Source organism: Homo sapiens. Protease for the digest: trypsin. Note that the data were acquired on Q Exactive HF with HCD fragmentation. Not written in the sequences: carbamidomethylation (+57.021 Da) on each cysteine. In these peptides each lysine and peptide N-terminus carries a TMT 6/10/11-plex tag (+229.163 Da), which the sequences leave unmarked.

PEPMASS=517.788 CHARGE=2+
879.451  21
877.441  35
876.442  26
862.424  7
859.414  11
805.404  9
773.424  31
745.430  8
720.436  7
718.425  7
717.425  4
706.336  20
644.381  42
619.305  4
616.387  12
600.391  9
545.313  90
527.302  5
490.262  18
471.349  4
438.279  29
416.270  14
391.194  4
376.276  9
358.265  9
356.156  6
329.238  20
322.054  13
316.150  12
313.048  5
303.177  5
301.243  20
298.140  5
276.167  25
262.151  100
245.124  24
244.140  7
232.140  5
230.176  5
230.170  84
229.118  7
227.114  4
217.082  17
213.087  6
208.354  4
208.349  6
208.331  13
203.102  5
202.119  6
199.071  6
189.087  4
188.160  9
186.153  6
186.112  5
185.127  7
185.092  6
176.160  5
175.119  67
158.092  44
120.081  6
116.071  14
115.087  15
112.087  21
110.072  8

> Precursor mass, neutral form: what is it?
Evaluating 2 × (m/z − 1.00728) gives 1033.561 Da.

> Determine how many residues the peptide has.
It contains 7 residues.

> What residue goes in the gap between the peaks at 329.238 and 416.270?
The distance between the peaks is 87.032, which fits the residue mass of serine (S), 87.032.

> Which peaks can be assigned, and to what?
175.119 is y1 +R, 262.151 is y2 +S, 391.194 is y3 +E, 490.262 is y4 +V, 619.305 is y5 +E, 706.336 is y6 +S, 329.238 is b1 +V, 416.270 is b2 +S, 545.313 is b3 +E, 644.381 is b4 +V, 773.424 is b5 +E, 158.092 is y1-NH3, 244.140 is y2-H2O, 245.124 is y2-NH3, 527.302 is b3-H2O, 301.243 is a1, 616.387 is a4, 745.430 is a5, 189.087 is internal-SE-CO, 199.071 is internal-SE-H2O, 217.082 is internal-SE, 229.118 is internal-EV, 298.140 is internal-SEV-H2O, 316.150 is internal-SEV, 112.087 is imm. R-NH3, 230.170 is whole tag

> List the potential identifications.
VSEVESR, high, 99%

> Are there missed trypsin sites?
Zero.